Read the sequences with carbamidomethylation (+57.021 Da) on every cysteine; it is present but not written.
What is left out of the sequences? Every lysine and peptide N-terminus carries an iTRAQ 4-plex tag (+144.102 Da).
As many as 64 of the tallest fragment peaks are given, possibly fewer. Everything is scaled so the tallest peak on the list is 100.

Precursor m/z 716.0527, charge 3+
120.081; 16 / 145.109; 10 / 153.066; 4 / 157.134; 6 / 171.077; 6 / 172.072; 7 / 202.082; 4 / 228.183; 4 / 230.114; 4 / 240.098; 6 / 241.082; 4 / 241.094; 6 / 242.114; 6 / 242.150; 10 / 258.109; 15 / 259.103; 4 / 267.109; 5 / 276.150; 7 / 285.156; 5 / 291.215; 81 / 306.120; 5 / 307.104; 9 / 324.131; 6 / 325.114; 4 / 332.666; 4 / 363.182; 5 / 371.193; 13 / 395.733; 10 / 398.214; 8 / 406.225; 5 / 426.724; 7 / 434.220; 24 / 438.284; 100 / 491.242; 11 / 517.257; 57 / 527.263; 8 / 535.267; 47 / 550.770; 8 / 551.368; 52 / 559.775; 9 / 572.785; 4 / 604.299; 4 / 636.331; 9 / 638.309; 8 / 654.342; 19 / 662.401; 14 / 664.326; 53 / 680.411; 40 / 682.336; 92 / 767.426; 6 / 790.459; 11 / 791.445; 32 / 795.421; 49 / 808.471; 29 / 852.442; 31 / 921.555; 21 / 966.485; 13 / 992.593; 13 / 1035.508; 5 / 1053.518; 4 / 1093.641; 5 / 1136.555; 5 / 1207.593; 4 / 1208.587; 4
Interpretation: MSATFIGNSTAIQELFK 90% / MASTFIGNSTAIQELFK 10%
More than one sequence is compatible with the scan.
Molecular formula: C91[13C]6H156N22[15N]2O28S
Precursor error: -1.0 ppm
Matched intensity: 87%
Order taken from the database: none
Peaks accounted for (top candidate):
291.215,y1
438.284,y2
551.368,y3
680.411,y4
808.471,y5
921.555,y6
992.593,y7
1093.641,y8
276.150,b1
363.182,b2
434.220,b3
535.267,b4
682.336,b5
795.421,b6
852.442,b7
966.485,b8
1053.518,b9
662.401,y4-H2O
790.459,y5-H2O
791.445,y5-NH3
395.733,y5-H2O++
517.257,b4-H2O
664.326,b5-H2O
1035.508,b9-H2O
1136.555,b10-H2O
1207.593,b11-H2O
406.225,a3
654.342,a5
767.426,a6
172.072,internal GN
202.082,internal NS
230.114,internal QE-CO
240.098,internal QE-H2O
241.094,internal GNS-H2O
242.150,internal IQ
258.109,internal QE
259.103,internal GNS
285.156,internal IGN
371.193,internal IQE
120.081,imm(F)
145.109,whole tag
1208.587,b11-H2O iso1

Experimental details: Organism: Mus musculus. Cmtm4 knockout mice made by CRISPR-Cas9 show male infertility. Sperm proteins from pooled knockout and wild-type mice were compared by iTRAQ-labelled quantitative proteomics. Sample conditions: material: sperm; itraq mix: Cmtm4 knockout and wild type. Enzyme: trypsin. The instrument in this experiment was Q Exactive.